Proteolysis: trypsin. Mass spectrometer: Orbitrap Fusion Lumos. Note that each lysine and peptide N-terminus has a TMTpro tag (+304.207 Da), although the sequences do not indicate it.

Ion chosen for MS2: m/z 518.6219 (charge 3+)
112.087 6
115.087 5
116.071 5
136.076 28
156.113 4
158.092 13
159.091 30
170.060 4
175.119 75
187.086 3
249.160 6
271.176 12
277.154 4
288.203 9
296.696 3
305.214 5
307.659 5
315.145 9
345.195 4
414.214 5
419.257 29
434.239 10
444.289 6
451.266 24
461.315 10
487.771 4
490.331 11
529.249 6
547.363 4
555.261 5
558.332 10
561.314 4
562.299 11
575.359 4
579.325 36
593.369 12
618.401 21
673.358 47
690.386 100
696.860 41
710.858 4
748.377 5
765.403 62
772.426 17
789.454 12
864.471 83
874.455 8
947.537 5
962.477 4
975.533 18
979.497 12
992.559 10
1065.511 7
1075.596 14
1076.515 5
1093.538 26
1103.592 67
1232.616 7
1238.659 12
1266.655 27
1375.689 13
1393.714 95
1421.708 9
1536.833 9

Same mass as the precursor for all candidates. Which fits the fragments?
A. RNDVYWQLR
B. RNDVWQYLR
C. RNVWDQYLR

B
Matched ions (b and y): 11 for A, 15 for B and 12 for C.

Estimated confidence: confident
Peak assignments:
mz,ion
112.09,Imm-R-NH3
136.08,Imm-Y
158.09,y1-NH3
159.09,Imm-W
175.12,y1
249.16,int(YL-CO)
271.18,y2-NH3
277.15,int(YL)
288.20,y2
305.21,tag ion
315.15,int(WQ)
414.21,int(VWQ)
434.24,y3-NH3
451.27,y3
461.32,b1
547.36,a2
558.33,b2-NH3
561.31,y4-H2O
562.30,y4-NH3
575.36,b2
579.33,y4
673.36,b3-NH3
690.39,b3
748.38,y5-NH3
765.40,y5
772.43,b4-NH3
789.45,b4
864.47,y6
947.54,a5
962.48,y7-NH3
975.53,b5
979.50,y7
1075.60,a6
1076.52,y8-NH3
1093.54,y8
1103.59,b6
1238.66,a7
1266.66,b7